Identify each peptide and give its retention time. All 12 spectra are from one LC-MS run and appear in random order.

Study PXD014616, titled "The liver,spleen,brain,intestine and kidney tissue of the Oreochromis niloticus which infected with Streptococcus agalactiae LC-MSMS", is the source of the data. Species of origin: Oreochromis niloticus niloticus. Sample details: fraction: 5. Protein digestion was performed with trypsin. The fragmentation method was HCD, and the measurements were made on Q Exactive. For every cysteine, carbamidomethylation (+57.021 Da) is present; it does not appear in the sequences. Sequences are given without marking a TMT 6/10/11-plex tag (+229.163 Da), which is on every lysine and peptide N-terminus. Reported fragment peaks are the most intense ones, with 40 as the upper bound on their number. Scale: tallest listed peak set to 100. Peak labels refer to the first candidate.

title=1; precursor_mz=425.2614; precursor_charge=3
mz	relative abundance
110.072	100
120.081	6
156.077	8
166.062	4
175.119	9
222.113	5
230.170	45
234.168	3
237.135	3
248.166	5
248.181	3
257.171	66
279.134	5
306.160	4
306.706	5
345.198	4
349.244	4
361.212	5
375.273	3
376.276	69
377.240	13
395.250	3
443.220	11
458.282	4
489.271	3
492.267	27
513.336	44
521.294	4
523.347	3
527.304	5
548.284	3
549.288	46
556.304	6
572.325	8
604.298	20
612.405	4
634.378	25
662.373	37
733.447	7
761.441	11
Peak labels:
m/z 376.276: y1
m/z 513.336: y2
m/z 257.171: y2^2
m/z 612.405: y3
m/z 306.706: y3^2
m/z 377.240: b1
m/z 492.267: b2
m/z 549.288: b3
m/z 662.373: b4
m/z 761.441: b5
m/z 349.244: a1
m/z 521.294: a3
m/z 634.378: a4
m/z 733.447: a5
m/z 237.135: internal VH
m/z 110.072: immonium H
m/z 120.081: immonium F
m/z 230.170: whole tag
Best match: FN(deam)GLVHK (99%)
RT: 48.4 min

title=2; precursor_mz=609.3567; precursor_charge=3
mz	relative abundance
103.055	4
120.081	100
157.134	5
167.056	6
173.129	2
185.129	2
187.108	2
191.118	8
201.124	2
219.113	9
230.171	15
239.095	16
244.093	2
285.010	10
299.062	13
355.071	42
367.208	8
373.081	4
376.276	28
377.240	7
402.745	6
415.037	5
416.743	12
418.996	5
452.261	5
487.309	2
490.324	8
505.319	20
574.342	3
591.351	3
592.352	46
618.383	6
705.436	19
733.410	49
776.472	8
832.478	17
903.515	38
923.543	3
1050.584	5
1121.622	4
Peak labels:
m/z 376.276: y1
m/z 505.319: y2
m/z 592.352: y3
m/z 705.436: y4
m/z 776.472: y5
m/z 923.543: y6
m/z 377.240: b1
m/z 490.324: b2
m/z 618.383: b3
m/z 733.410: b4
m/z 832.478: b5
m/z 903.515: b6
m/z 1050.584: b7
m/z 1121.622: b8
m/z 487.309: y2-18
m/z 574.342: y3-18
m/z 157.134: internal AL-28
m/z 173.129: internal LS-28
m/z 185.129: internal AL
m/z 191.118: internal AF-28
m/z 201.124: internal LS
m/z 219.113: internal AF
m/z 244.093: internal QN(deam)
m/z 120.081: immonium F
m/z 230.171: whole tag
Best match: FLQN(deam)VAFALSEK (99%)
RT: 90.6 min

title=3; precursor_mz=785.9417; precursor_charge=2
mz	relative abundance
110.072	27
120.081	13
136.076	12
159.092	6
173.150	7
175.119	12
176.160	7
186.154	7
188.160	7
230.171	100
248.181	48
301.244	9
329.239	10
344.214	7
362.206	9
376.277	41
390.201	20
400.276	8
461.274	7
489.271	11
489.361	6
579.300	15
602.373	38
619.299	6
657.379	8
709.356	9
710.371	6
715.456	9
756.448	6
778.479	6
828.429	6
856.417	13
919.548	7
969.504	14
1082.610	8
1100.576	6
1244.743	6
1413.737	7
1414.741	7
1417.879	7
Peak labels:
m/z 376.277: y1
m/z 602.373: y3
m/z 715.456: y4
m/z 919.548: y6
m/z 1082.610: y7
m/z 390.201: b1
m/z 489.271: b2
m/z 709.356: b4
m/z 856.417: b5
m/z 969.504: b6
m/z 362.206: a1
m/z 461.274: a2
m/z 828.429: a5
m/z 120.081: immonium F
m/z 136.076: immonium Y
m/z 230.171: whole tag
Best match: CVYGFLPEK (99%)
RT: 66.8 min

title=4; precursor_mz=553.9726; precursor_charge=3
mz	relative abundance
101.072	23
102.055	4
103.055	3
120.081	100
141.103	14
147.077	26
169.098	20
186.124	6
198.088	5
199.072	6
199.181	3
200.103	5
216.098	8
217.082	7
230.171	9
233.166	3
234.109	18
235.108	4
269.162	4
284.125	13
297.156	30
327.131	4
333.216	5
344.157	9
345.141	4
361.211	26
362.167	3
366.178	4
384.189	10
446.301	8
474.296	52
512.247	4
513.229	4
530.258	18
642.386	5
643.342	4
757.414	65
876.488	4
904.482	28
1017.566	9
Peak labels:
m/z 147.077: y1
m/z 234.109: y2
m/z 362.167: y3
m/z 530.258: y5
m/z 643.342: y6
m/z 361.211: b1
m/z 474.296: b2
m/z 642.386: b4
m/z 757.414: b5
m/z 904.482: b6
m/z 1017.566: b7
m/z 216.098: y2-18
m/z 217.082: y2-17
m/z 344.157: y3-18
m/z 345.141: y3-17
m/z 512.247: y5-18
m/z 513.229: y5-17
m/z 333.216: a1
m/z 446.301: a2
m/z 876.488: a6
m/z 141.103: internal PA-28
m/z 169.098: internal PA
m/z 200.103: internal AQ
m/z 284.125: internal PAD
m/z 297.156: internal PAQ
m/z 384.189: internal PAQS
m/z 101.072: immonium Q
m/z 120.081: immonium F
m/z 230.171: whole tag
Best match: MIPADFLIPAQSQ (99%)
RT: 89.9 min

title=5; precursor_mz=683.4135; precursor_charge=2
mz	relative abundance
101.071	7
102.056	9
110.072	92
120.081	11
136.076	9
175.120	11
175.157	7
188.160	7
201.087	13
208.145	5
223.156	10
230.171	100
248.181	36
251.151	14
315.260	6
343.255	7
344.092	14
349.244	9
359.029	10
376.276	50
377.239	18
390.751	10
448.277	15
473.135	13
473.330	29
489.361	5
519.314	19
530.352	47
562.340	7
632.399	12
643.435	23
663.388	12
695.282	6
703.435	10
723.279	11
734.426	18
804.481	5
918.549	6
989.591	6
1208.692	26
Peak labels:
m/z 376.276: y1
m/z 562.340: y3
m/z 663.388: y4
m/z 734.426: y5
m/z 918.549: y7
m/z 989.591: y8
m/z 377.239: b1
m/z 448.277: b2
m/z 519.314: b3
m/z 632.399: b4
m/z 703.435: b5
m/z 804.481: b6
m/z 349.244: a1
m/z 102.056: immonium E
m/z 120.081: immonium F
m/z 230.171: whole tag
Best match: FAALATGEK (99%)
RT: 54.2 min

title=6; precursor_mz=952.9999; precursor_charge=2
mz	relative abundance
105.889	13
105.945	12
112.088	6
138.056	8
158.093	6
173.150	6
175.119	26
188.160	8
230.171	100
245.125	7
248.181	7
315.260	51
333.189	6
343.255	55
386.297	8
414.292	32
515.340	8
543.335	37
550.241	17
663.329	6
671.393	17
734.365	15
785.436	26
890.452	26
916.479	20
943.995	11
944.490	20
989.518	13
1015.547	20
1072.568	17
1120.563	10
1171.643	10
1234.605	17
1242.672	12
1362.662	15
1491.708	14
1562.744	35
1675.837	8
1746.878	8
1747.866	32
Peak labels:
m/z 175.119: y1
m/z 333.189: y3
m/z 550.241: y5
m/z 663.329: y6
m/z 734.365: y7
m/z 890.452: y9
m/z 989.518: y10
m/z 1120.563: y11
m/z 1234.605: y12
m/z 1362.662: y13
m/z 1491.708: y14
m/z 1562.744: y15
m/z 343.255: b1
m/z 414.292: b2
m/z 543.335: b3
m/z 671.393: b4
m/z 785.436: b5
m/z 916.479: b6
m/z 1015.547: b7
m/z 1072.568: b8
m/z 1171.643: b9
m/z 1242.672: b10
m/z 158.093: y1-17
m/z 245.125: y2-17
m/z 315.260: a1
m/z 386.297: a2
m/z 515.340: a3
m/z 943.995: precursor-18^2
m/z 944.490: precursor-17^2
m/z 112.088: immonium R-17
m/z 230.171: whole tag
Best match: IAEQNMVGVAIGCASR (99%)
RT: 64.5 min

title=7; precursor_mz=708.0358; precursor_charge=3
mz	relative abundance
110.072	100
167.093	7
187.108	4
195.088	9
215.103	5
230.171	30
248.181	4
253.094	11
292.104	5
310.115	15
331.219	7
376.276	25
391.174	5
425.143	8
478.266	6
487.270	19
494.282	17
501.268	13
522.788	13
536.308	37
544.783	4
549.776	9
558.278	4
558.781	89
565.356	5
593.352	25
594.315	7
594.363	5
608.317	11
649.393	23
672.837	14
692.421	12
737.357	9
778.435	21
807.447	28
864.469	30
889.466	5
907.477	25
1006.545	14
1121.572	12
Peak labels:
m/z 376.276: y1
m/z 536.308: y2
m/z 649.393: y3
m/z 778.435: y4
m/z 907.477: y5
m/z 1006.545: y6
m/z 1121.572: y7
m/z 331.219: b1
m/z 494.282: b2
m/z 593.352: b3
m/z 692.421: b4
m/z 807.447: b5
m/z 864.469: b6
m/z 501.268: b7^2
m/z 558.781: b8^2
m/z 608.317: b9^2
m/z 672.837: b10^2
m/z 737.357: b11^2
m/z 889.466: y5-18
m/z 549.776: b8-18^2
m/z 565.356: a3
m/z 167.093: internal GH-28
m/z 187.108: internal VD-28
m/z 195.088: internal GH
m/z 215.103: internal VD
m/z 253.094: internal HD
m/z 310.115: internal DGH
m/z 425.143: internal DGHD
m/z 110.072: immonium H
m/z 230.171: whole tag
Best match: TYVVDGHDVEELCK (99%)
RT: 52.5 min

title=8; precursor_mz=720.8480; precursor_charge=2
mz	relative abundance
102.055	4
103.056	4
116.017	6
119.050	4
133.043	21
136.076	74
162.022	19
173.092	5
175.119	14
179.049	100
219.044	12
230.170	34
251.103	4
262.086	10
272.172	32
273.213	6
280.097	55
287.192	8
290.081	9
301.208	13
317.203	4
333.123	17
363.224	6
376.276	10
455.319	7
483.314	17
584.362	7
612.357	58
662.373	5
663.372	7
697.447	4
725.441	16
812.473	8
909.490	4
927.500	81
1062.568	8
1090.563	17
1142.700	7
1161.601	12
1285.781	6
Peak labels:
m/z 179.049: y1
m/z 280.097: y2
m/z 287.192: b1
m/z 483.314: b3
m/z 612.357: b4
m/z 725.441: b5
m/z 812.473: b6
m/z 927.500: b7
m/z 1090.563: b8
m/z 1161.601: b9
m/z 262.086: y2-18
m/z 333.123: y3-18
m/z 909.490: b7-18
m/z 455.319: a3
m/z 584.362: a4
m/z 697.447: a5
m/z 1062.568: a8
m/z 173.092: internal AT
m/z 102.055: immonium E
m/z 133.043: immonium C(cam)
m/z 136.076: immonium Y
m/z 230.170: whole tag
Best match: GPVEISDYATC (99%)
RT: 60.1 min

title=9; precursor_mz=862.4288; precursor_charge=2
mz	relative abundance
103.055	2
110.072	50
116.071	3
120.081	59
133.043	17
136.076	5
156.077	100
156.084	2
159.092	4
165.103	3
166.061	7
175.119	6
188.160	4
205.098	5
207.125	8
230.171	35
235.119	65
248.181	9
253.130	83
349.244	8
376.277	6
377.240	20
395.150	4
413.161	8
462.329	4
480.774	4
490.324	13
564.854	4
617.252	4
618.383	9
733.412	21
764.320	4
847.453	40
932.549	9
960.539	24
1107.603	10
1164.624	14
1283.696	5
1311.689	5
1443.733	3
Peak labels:
m/z 156.077: y1
m/z 253.130: y2
m/z 413.161: y3
m/z 617.252: y5
m/z 764.320: y6
m/z 377.240: b1
m/z 490.324: b2
m/z 618.383: b3
m/z 733.412: b4
m/z 847.453: b5
m/z 960.539: b6
m/z 1107.603: b7
m/z 1164.624: b8
m/z 1311.689: b9
m/z 235.119: y2-18
m/z 395.150: y3-18
m/z 349.244: a1
m/z 462.329: a2
m/z 932.549: a6
m/z 1283.696: a9
m/z 205.098: internal FG
m/z 110.072: immonium H
m/z 120.081: immonium F
m/z 133.043: immonium C(cam)
m/z 230.171: whole tag
Best match: FIQDNIFGFCPH (99%)
RT: 84.8 min

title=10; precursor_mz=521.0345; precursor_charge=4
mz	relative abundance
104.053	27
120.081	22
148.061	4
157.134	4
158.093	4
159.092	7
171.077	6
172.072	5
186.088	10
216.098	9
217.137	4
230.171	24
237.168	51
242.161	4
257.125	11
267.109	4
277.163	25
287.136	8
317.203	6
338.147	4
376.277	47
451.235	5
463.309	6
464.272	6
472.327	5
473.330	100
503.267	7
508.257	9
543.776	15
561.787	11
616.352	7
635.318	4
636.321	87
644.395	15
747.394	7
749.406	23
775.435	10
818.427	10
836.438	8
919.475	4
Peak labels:
m/z 376.277: y1
m/z 473.330: y2
m/z 237.168: y2^2
m/z 644.395: y4
m/z 775.435: y5
m/z 317.203: b1
m/z 464.272: b2
m/z 636.321: b4
m/z 749.406: b5
m/z 836.438: b6
m/z 818.427: b6-18
m/z 919.475: b7-18
m/z 158.093: internal NA-28
m/z 172.072: internal GN
m/z 186.088: internal NA
m/z 216.098: internal TN
m/z 257.125: internal NAA
m/z 287.136: internal TNA
m/z 104.053: immonium M
m/z 120.081: immonium F
m/z 230.171: whole tag
Best match: SFGDLSTNAAIMGNPK (99%)
RT: 66.5 min

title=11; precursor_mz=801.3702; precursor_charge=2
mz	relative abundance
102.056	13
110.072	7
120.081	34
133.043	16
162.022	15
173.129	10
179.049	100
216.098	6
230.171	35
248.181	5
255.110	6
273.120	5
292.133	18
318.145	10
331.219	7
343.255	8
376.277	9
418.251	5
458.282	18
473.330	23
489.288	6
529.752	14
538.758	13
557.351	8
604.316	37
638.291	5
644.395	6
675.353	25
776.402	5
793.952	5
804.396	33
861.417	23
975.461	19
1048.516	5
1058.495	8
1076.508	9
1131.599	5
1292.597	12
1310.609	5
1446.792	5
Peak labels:
m/z 179.049: y1
m/z 292.133: y2
m/z 331.219: b1
m/z 418.251: b2
m/z 489.288: b3
m/z 604.316: b4
m/z 675.353: b5
m/z 804.396: b6
m/z 861.417: b7
m/z 975.461: b8
m/z 1076.508: b9
m/z 1310.609: b11
m/z 1058.495: b9-18
m/z 1292.597: b11-18
m/z 776.402: a6
m/z 1048.516: a9
m/z 216.098: internal NT
m/z 255.110: internal GNT-18
m/z 273.120: internal GNT
m/z 102.056: immonium E
m/z 120.081: immonium F
m/z 133.043: immonium C(cam)
m/z 230.171: whole tag
Best match: TSADAEGNTFSIC (99%)
RT: 57.8 min

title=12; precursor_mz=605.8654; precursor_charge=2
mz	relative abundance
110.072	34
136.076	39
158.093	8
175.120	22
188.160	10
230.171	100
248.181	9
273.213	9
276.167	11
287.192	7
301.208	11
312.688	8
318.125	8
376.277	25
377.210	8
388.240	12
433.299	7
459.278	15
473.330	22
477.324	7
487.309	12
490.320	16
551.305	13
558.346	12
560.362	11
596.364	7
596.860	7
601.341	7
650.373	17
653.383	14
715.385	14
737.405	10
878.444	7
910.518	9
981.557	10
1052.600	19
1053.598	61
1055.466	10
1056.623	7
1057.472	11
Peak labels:
m/z 376.277: y1
m/z 433.299: y2
m/z 490.320: y3
m/z 653.383: y4
m/z 910.518: y7
m/z 301.208: b1
m/z 459.278: b3
m/z 558.346: b4
m/z 273.213: a1
m/z 596.860: precursor-18^2
m/z 136.076: immonium Y
m/z 230.171: whole tag
Best match: AGTVYGGK (99%)
RT: 31.9 min